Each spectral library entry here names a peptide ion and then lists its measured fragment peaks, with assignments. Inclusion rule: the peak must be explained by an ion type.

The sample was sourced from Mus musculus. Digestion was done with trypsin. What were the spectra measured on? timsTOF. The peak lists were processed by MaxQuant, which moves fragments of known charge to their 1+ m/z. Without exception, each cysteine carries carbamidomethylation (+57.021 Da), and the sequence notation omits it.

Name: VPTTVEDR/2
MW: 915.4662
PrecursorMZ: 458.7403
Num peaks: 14
70.066 100 P immonium
72.082 75 V immonium
74.061 55 T immonium
84.045 16 E-18 immonium
102.056 12 E immonium
169.134 13 a2
175.119 41 y1
197.129 8 b2
290.146 8 y2
419.189 5 y3
518.259 7 y4
619.306 24 y5
720.354 36 y6
817.401 8 y7
Match confidence: confident, 99%

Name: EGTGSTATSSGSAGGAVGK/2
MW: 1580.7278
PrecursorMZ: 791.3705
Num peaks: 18
129.102 64 y1-18
147.113 13 y1
159.076 10 a2
186.124 6 y2-18
204.134 59 y2
303.203 19 y3
327.132 33 b4-18
345.141 8 b4
414.162 10 b5-18
586.244 4 b7-18
646.344 12 y8
703.373 23 y9
773.392 28 y10-17
877.440 64 y11
978.490 100 y12
1049.529 29 y13
1150.584 31 y14
1237.608 11 y15
Match confidence: confident, 99%